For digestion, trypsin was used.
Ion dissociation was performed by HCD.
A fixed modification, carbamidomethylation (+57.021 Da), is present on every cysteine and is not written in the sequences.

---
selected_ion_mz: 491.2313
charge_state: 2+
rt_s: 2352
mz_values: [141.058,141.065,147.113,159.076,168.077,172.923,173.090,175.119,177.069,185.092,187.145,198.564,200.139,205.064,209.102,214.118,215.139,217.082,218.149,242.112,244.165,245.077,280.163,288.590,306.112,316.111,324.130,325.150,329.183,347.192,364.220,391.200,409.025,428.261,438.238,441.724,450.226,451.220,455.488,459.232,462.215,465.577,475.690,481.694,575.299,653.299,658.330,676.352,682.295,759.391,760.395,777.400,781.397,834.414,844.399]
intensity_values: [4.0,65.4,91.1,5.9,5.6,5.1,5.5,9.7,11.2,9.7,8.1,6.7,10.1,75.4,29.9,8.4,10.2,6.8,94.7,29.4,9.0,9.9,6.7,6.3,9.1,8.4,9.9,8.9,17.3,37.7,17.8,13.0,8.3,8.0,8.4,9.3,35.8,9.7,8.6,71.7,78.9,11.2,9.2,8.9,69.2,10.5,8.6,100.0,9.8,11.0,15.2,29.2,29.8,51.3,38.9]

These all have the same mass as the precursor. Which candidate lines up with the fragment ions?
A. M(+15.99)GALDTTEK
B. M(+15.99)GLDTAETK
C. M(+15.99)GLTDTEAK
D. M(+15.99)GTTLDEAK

Chosen: D (M(+15.99)GTTLDEAK). b and y ions that find a matching peak: 4 for A, 4 for B, 6 for C and 10 for D.

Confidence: confident, 99%
Identified fragments:
141.07  b2-64
147.11  y1
159.08  int. GT
177.07  a2
187.15  int. TL-28
200.14  y2-18
205.06  b2
215.14  int. TL
217.08  int. DE-28
218.15  y2
242.11  b3-64
245.08  int. DE
306.11  b3
316.11  int. DEA
329.18  y3-18
347.19  y3
459.23  precursor-64^2
462.22  y4
575.30  y5
658.33  y6-18
676.35  y6
759.39  y7-18
777.40  y7
834.41  y8